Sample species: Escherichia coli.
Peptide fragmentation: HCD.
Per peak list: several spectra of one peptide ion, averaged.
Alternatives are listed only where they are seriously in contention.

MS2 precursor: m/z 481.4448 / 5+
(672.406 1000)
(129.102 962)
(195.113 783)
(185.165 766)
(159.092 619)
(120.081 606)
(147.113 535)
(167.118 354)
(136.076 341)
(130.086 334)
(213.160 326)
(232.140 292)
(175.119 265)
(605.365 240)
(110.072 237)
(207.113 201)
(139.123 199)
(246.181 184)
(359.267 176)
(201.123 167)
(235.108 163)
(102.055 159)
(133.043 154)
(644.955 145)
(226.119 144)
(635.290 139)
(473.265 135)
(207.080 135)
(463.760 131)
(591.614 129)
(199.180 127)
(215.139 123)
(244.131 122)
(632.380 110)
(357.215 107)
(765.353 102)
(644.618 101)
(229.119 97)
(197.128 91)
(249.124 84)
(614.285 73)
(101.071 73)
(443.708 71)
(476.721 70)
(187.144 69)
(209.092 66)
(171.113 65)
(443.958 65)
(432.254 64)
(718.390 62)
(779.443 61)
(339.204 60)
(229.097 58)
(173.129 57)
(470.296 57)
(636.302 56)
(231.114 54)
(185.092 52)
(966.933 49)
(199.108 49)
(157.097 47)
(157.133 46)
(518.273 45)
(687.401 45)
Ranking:
1. DKIIKFEGC(cam)YHGHADC(cam)LLVK (0.90)
Mods: carbamidomethylation on C9 and carbamidomethylation on C16
Matched intensity: 37%
Bonds covered: 9 of 19
Taxon: Escherichia coli
Assigned peaks: {"E immonium": 102.055, "H immonium": 110.072, "F immonium": 120.081, "y1-H2O": 129.102, "y1-NH3": 130.086, "C(cam) immonium": 133.043, "Y immonium": 136.076, "y1": 147.113, "b2-H2O": 226.119, "b2": 244.131, "y2": 246.181, "b3-H2O": 339.204, "b3": 357.215, "y3": 359.267, "b4": 470.296, "y5": 632.380, "b16 3+": 644.618, "b16 3+ M+1": 644.955, "y13 2+": 765.353}